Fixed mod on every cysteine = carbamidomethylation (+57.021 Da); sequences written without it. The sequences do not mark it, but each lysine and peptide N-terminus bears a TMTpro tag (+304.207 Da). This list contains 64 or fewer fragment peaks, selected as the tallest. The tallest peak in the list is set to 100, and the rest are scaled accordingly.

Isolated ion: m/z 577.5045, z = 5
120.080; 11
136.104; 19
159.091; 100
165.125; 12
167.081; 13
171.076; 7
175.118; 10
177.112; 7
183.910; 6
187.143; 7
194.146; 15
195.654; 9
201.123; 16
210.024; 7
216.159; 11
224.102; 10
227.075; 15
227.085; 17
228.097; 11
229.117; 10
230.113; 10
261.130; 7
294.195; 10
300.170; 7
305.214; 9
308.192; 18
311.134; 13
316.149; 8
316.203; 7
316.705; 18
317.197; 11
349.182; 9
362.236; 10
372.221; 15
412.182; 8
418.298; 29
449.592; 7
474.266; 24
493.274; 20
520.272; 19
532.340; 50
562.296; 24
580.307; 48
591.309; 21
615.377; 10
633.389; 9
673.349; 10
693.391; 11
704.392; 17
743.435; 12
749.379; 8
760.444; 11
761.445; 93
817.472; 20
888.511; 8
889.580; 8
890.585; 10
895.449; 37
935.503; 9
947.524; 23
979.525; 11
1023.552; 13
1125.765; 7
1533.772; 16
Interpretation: GMSISDLAGTLSTDDLNALIAHAHR (prob. 99%)
Modified residues: only the fixed ones
Calculated monoisotopic mass: 2882.4881 Da
Error: -0.7 ppm
Explained intensity: 28%
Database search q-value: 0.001
Protein match: MICOS complex subunit Mic60 (Immt, Q3KR86)
Protein positions: 338-362
Observed mass: 2882.486 Da
Matched peaks:
y1: 175.118
int(AGT): 230.113
cleaved tag: 305.214
int(ISD): 316.149
b1: 362.236
b2: 493.274
y4: 520.272
b3-H2O: 562.296
b3: 580.307
y5: 591.309
y12++: 673.349
b4: 693.391
y6: 704.392
y7: 817.472
y8: 888.511
b6: 895.449
y14: 1533.772

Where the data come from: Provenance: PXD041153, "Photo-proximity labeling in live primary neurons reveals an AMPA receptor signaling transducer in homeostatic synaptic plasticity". Organism(s): Rattus norvegicus. Conditions of this sample: material: primary neurons. Enzymatic digestion was performed using trypsin. The mass spectrometer used for acquisition was Orbitrap Exploris 480. Multiply charged fragments may be listed at their singly charged m/z, since the data were charge-deconvoluted.